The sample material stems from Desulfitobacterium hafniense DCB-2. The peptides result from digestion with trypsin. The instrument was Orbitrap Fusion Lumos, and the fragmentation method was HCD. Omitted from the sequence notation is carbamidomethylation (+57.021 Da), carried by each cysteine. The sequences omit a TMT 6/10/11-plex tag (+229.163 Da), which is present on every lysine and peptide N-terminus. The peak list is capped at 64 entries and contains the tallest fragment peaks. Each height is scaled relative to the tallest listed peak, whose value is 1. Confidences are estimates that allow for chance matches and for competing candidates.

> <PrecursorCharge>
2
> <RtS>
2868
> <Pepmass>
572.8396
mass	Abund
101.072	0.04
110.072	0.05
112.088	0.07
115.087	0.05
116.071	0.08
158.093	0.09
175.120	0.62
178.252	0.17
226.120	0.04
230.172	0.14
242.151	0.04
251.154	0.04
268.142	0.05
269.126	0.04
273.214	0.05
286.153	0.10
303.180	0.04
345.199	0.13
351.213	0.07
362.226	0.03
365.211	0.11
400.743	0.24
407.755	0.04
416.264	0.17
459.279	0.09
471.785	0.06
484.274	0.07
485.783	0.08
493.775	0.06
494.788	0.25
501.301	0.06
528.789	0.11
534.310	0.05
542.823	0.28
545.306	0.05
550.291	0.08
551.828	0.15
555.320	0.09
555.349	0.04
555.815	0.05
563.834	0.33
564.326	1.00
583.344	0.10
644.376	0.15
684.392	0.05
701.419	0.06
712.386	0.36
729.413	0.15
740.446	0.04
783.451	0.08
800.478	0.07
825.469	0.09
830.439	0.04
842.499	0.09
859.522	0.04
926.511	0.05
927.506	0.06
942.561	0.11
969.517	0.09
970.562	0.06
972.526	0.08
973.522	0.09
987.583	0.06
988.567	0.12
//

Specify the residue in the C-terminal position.
Arginine, written R.

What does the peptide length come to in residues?
Residue count: 7.

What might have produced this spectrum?
DRVEIQR
Assignment confidence: 0.99
Competing matches: none in contention

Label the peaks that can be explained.
mz,ion
564.33,prec-NH3(2+)
175.12,y1
712.39,b4-NH3
563.83,prec-H2O(2+)
400.74,y6(2+)
416.26,y3
729.41,b4
644.38,y5
230.17,intact tag
345.20,b1
942.56,a6
365.21,b4(2+)
286.15,y2-NH3
583.34,b3-NH3
158.09,y1-NH3
842.50,b5
825.47,b5-NH3
485.78,b6(2+)
783.45,y6-NH3
800.48,y6
484.27,b2-NH3
112.09,immonium R-NH3
970.56,b6
501.30,b2
701.42,a4
545.31,y4
303.18,y2
101.07,immonium Q
242.15,int. IQ

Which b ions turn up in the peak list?
b1, b2, b4, b5 and b6.

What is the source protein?
DNA gyrase subunit B (gyrB, B8FXX0), residues 572 to 578.